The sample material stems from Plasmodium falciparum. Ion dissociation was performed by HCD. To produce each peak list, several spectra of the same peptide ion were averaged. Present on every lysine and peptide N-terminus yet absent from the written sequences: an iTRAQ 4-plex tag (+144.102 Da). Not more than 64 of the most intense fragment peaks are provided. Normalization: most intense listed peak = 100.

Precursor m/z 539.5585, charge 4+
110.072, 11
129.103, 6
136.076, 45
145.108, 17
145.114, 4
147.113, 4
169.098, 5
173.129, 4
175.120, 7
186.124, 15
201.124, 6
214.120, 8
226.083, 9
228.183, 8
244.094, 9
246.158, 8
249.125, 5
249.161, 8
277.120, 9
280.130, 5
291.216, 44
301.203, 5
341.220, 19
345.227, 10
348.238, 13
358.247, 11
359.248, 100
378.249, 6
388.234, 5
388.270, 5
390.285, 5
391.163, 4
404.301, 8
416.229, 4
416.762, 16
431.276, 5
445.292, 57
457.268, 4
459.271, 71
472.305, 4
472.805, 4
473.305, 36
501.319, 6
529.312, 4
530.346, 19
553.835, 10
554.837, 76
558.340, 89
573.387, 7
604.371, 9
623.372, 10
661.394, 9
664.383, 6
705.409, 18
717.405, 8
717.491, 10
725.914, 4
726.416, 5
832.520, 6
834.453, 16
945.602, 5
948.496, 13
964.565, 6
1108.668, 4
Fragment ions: 291.216 y(1); 348.238 y(2); 445.292 y(3); 717.491 y(4); 359.248 y(4)^2; 832.520 y(5); 416.762 y(5)^2; 945.602 y(6); 473.305 y(6)^2; 1108.668 y(7); 554.837 y(7)^2; 604.371 y(8)^2; 661.394 y(9)^2; 725.914 y(10)^2; 246.158 b(1); 345.227 b(2); 459.271 b(3); 558.340 b(4); 705.409 b(5); 834.453 b(6); 948.496 b(7); 717.405 y(10)-17^2; 431.276 a(3); 530.346 a(4); 186.124 int(VN-28); 214.120 int(VN); 226.083 int(EN-18); 244.094 int(EN); 249.125 int(FE-28); 277.120 int(FE); 388.234 int(DK); 391.163 int(FEN); 501.319 int(LDK); 664.383 int(YLDK); 136.076 Y immonium; 145.108 intact tag; 726.416 y(10)^2 M+1
Likeliest peptide: TVNVFENVYLDKPGK, 0.99
Calculated monoisotopic mass: 2154.2050 Da
Matched intensity: 82%
Protein: P-type sodium-transporting ATPase4 (ATP4, A0A143ZZK9)